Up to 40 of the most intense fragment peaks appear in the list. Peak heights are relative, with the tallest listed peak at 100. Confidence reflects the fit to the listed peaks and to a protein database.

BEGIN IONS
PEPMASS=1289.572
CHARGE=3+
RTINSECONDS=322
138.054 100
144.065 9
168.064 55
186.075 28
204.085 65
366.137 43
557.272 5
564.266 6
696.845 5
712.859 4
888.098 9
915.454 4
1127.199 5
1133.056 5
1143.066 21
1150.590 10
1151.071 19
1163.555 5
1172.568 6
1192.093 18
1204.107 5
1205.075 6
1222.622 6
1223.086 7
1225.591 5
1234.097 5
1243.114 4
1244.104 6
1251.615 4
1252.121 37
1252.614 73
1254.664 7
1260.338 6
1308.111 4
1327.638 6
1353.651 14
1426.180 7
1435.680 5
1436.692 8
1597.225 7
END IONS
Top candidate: unknown

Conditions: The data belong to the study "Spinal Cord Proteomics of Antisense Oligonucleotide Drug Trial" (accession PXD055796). The origin of the sample is Homo sapiens. The protease used was trypsin. Mass spectrometer Orbitrap Astral, fragmentation HCD.